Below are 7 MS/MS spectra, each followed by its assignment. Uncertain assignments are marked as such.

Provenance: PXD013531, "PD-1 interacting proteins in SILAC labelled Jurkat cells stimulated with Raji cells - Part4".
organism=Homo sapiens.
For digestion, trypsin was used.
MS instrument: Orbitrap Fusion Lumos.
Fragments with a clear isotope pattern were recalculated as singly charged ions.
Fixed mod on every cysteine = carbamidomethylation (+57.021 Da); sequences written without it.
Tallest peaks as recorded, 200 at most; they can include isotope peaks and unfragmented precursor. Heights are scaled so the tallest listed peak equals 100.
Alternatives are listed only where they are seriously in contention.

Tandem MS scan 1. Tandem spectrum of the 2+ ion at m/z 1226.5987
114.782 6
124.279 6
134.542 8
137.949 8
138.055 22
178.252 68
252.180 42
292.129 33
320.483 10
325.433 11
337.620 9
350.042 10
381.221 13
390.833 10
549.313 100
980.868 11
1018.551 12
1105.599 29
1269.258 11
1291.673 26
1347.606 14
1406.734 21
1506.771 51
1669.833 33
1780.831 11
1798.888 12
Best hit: TVYQYQYTNWSVEQLPAEPK(+8.01)
How sure: 90%
Chemical formula: C107[13C]6H162N24[15N]2O35
Precursor mass error: -0.4 ppm
Cleavages seen: 7 of 19
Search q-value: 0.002
From protein: Receptor-type tyrosine-protein phosphatase C (PTPRC, P08575)
Protein's organism: Homo sapiens
Residues the ladder does not order: T1-Q6, T8-N9, S11-L15, P16-A17, P19-K20
Interpreted peaks: 252.180 (y2), 381.221 (y3), 549.313 (y5), 1105.599 (y10), 1291.673 (y11), 1506.771 (y13), 1669.833 (y14), 1347.606 (b10), 292.129 (internal YQ)

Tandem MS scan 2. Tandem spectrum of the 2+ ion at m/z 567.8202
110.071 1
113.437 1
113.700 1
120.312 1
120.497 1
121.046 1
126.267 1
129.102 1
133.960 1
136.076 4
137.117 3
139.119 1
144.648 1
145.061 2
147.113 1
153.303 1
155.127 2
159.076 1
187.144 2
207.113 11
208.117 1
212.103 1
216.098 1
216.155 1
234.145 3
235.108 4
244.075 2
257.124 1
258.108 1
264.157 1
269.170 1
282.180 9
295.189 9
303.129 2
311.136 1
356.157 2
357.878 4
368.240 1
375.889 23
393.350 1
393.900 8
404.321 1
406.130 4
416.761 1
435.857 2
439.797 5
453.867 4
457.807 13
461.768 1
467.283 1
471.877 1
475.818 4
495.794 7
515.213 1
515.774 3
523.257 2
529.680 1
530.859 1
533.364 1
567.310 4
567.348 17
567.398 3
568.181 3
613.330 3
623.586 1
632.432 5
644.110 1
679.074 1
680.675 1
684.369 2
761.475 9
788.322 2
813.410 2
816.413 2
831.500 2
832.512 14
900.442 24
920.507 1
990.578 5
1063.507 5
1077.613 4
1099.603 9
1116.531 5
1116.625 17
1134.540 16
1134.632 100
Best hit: GSGTAEVELK(+8.01)K(+8.01)
How sure: 90%
Chemical formula: C35[13C]12H83N9[15N]4O18
Precursor mass error: -0.4 ppm
Cleavages seen: 9 of 10
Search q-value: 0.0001
From protein: Pyruvate kinase PKM (PKM, P14618)
Protein's organism: Homo sapiens
Residues the ladder does not order: L9-K10
Interpreted peaks: 155.127 (y1), 404.321 (y3), 533.364 (y4), 632.432 (y5), 761.475 (y6), 832.512 (y7), 416.761 (y7 2+), 467.283 (y8 2+), 990.578 (y9), 495.794 (y9 2+), 1077.613 (y10), 145.061 (b2), 303.129 (b4), 137.117 (y1-H2O), 356.157 (b5-H2O), 1134.632 (precursor)

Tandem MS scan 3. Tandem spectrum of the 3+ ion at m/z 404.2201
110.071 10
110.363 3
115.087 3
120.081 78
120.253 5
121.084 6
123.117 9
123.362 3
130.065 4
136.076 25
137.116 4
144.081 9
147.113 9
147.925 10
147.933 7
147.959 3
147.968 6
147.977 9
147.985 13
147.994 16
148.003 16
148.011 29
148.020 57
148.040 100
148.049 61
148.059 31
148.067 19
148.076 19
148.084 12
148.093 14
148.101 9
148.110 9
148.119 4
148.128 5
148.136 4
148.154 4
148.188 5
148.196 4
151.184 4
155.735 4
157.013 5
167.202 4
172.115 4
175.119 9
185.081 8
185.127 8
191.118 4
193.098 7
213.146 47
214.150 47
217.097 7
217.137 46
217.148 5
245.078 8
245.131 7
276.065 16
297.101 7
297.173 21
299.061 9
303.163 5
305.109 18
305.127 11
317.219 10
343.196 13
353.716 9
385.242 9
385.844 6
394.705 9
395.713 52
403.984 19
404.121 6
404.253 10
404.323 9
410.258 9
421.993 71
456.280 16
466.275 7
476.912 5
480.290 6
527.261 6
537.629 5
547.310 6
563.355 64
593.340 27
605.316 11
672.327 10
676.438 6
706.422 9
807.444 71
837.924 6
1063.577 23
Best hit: FDELLHLASR(+10.01)
How sure: 90%
Chemical formula: C48[13C]6H85N11[15N]4O16
Precursor mass error: +0.3 ppm
Cleavages seen: 7 of 9
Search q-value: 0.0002
From protein: 4'-phosphopantetheine phosphatase (PANK4, Q9NVE7)
Protein's organism: Homo sapiens
Residues the ladder does not order: D2-E3, A8-S9
Interpreted peaks: 185.127 (y1), 343.196 (y3), 456.280 (y4), 593.340 (y5), 297.173 (y5 2+), 706.422 (y6), 353.716 (y6 2+), 410.258 (y7 2+), 1063.577 (y9), 110.071 (Imm-H), 120.081 (Imm-F), 121.084 (Imm-F isotope)

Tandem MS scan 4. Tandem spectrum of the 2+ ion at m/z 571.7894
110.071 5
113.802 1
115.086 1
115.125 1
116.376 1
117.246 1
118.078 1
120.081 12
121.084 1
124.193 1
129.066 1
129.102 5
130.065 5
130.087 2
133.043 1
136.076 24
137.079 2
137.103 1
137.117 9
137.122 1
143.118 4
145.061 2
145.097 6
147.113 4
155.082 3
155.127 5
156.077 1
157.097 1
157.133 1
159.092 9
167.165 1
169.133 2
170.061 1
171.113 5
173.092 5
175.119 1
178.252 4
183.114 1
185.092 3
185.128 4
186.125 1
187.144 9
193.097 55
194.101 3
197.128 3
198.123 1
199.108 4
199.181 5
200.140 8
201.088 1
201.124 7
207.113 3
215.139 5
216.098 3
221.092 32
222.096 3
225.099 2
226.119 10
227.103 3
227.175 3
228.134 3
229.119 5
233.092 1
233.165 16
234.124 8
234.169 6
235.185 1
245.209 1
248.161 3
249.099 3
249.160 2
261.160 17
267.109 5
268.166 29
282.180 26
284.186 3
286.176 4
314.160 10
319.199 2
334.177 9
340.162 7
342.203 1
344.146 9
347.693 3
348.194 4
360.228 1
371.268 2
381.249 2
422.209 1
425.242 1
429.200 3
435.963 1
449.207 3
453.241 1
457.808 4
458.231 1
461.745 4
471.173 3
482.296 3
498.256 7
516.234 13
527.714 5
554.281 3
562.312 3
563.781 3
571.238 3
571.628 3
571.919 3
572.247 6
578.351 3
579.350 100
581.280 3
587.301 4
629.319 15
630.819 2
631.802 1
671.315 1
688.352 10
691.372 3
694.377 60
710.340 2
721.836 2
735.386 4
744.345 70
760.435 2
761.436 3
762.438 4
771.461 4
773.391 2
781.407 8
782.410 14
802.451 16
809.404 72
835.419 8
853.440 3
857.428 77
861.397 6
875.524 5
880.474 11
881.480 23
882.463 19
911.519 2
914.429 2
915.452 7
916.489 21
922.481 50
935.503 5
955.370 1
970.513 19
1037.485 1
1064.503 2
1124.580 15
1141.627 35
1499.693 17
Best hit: GYLDDPTVPR(+10.01)
How sure: 99%
Chemical formula: C44[13C]6H77N9[15N]4O17
Precursor mass error: -0.1 ppm
Cleavages seen: 8 of 9
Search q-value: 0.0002
From protein: Glucose-6-phosphate 1-dehydrogenase (G6PD, P11413)
Protein's organism: Homo sapiens
Residues the ladder does not order: G1-Y2
Interpreted peaks: 185.128 (y1), 282.180 (y2), 381.249 (y3), 482.296 (y4), 579.350 (y5), 694.377 (y6), 347.693 (y6 2+), 809.404 (y7), 922.481 (y8), 461.745 (y8 2+), 221.092 (b2), 334.177 (b3), 449.207 (b4), 861.397 (b8), 193.097 (a2), 344.146 (internal LDD), 136.076 (Imm-Y), 137.079 (Imm-Y isotope), 194.101 (a2 isotope), 222.096 (b2 isotope)

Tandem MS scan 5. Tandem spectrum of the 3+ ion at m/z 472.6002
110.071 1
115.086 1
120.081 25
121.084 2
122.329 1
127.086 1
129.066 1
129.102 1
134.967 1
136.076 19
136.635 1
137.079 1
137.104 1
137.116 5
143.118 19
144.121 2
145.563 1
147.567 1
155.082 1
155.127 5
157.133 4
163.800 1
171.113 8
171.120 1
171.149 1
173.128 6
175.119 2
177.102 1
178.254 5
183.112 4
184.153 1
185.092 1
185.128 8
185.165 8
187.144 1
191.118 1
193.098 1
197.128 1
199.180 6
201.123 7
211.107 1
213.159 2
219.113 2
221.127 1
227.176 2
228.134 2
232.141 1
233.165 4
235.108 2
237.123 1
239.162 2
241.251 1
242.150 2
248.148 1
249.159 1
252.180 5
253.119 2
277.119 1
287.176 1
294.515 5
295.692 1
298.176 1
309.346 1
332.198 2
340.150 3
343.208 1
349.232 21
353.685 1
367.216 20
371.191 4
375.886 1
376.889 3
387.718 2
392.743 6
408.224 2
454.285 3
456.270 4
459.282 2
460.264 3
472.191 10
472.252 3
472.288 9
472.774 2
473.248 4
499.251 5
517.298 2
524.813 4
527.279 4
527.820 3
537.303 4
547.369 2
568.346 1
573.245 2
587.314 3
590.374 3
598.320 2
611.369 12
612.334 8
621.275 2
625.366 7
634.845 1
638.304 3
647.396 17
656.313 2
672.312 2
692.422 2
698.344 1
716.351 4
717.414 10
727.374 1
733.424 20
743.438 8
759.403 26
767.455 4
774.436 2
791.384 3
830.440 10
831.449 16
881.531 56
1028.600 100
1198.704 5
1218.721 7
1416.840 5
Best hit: EK(+8.01)FENLGIQPPK(+8.01)
How sure: 80%
Interpreted peaks: 155.127 (y1), 252.180 (y2), 349.232 (y3), 175.119 (y3 2+), 590.374 (y5), 295.692 (y5 2+), 647.396 (y6), 656.313 (b5), 137.116 (y1-H2O), 459.282 (y4-H2O), 460.264 (y4-NH3), 287.176 (y5-NH3 2+), 248.148 (b2-H2O), 638.304 (b5-H2O), 120.081 (Imm-F), 121.084 (Imm-F isotope)

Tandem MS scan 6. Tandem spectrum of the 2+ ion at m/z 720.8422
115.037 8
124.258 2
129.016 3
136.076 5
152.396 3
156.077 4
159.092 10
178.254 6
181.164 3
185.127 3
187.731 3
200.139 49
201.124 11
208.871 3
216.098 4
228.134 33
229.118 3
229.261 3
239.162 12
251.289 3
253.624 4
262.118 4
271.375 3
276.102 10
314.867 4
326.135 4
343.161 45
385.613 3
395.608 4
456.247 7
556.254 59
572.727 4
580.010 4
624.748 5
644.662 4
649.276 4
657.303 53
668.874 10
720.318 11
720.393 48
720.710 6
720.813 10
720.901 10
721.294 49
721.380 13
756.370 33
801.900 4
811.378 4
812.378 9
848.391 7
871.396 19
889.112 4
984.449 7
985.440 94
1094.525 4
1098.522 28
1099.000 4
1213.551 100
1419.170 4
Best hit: NIDINDVTPNCR(+10.01)
How sure: 99%
Chemical formula: C51[13C]6H95N15[15N]4O22S
Precursor mass error: -0.3 ppm
Cleavages seen: 8 of 11
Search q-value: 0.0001
From protein: 26S proteasome regulatory subunit 8 (PSMC5, P62195)
Protein's organism: Homo sapiens
Residues the ladder does not order: N1-I2, P9-C11
Interpreted peaks: 185.127 (y1), 556.254 (y4), 657.303 (y5), 756.370 (y6), 871.396 (y7), 985.440 (y8), 1098.522 (y9), 1213.551 (y10), 228.134 (b2), 343.161 (b3), 456.247 (b4), 326.135 (b3-NH3), 200.139 (a2), 201.124 (internal VT), 229.118 (internal ID)

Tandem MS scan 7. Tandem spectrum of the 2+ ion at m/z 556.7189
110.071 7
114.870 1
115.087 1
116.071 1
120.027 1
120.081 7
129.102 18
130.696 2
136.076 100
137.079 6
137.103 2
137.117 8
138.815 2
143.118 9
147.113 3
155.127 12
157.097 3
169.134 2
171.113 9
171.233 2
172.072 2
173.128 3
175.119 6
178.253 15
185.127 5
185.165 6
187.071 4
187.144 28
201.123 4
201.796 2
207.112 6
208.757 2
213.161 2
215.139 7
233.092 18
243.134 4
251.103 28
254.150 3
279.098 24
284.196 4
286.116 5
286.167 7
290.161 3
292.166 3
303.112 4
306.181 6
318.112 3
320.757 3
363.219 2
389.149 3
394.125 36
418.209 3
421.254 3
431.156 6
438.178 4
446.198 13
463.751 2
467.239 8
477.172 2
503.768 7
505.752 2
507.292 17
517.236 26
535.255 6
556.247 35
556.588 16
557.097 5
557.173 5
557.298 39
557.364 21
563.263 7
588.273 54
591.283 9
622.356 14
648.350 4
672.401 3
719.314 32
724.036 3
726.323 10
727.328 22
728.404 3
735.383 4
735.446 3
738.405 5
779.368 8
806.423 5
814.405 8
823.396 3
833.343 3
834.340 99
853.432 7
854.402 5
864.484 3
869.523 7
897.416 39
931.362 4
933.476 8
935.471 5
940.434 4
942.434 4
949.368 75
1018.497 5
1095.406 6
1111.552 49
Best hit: YDDMAACMK(+8.01)
How sure: 99%
Chemical formula: C38[13C]6H69N9[15N]2O16S3
Precursor mass error: +0.4 ppm
Cleavages seen: 8 of 8
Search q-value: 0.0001
From protein: 14-3-3 protein zeta/delta (YWHAZ, P63104)
Protein's organism: Homo sapiens
Residues the ladder does not order: none
Interpreted peaks: 155.127 (y1), 286.167 (y2), 446.198 (y3), 517.236 (y4), 588.273 (y5), 719.314 (y6), 834.340 (y7), 949.368 (y8), 279.098 (b2), 394.125 (b3), 137.117 (y1-H2O), 931.362 (y8-H2O), 251.103 (a2), 303.112 (internal AAC), 318.112 (internal DMA), 389.149 (internal DMAA), 136.076 (Imm-Y), 137.079 (Imm-Y isotope)